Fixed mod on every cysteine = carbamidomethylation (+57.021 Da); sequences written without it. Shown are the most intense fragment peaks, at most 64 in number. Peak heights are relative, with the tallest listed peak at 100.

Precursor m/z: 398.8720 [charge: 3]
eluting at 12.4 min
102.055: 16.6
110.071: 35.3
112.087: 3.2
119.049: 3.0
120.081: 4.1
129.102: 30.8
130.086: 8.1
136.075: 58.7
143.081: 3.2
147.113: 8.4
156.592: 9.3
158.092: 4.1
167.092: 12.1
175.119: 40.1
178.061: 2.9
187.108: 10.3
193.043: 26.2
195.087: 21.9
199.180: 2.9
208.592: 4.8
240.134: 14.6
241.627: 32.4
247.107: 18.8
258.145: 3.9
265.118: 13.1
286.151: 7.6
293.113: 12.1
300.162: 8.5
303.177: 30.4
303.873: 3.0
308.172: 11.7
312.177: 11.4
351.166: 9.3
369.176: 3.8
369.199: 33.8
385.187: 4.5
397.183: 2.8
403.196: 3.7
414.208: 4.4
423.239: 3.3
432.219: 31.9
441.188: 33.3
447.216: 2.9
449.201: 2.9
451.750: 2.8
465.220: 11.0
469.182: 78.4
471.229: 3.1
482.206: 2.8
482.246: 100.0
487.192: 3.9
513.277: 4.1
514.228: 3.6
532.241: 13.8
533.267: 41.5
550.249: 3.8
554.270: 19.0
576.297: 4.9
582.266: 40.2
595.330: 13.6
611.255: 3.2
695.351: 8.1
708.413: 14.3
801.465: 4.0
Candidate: EYGHLLP[+15.9949]GHR - 75%
Measured neutral mass: 1193.594 Da
Fragment assignments:
a1: 102.055
Imm-H: 110.071
Imm-R-17: 112.087
Imm-Y: 136.075
y2(2+): 156.592
y1-17: 158.092
internal GH-28: 167.092
y1: 175.119
internal GH: 195.087
y4(2+): 241.627
a2: 265.118
b2: 293.113
internal GHL: 308.172
y2: 312.177
y3: 369.199
y7(2+): 423.239
y8(2+): 451.750
y4-17: 465.220
b4-18: 469.182
y4: 482.246
b4: 487.192
b5-18: 582.266
y5: 595.330
b6-18: 695.351
y6: 708.413

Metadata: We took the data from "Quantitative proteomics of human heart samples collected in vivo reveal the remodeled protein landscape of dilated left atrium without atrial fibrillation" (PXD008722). Biological source: Homo sapiens. Experimental condition: material: right atrium biopsy; clinical group: mitral valve regurgitation; fraction: 8. The peptides result from digestion with trypsin. How were the spectra acquired? On Q Exactive, using HCD.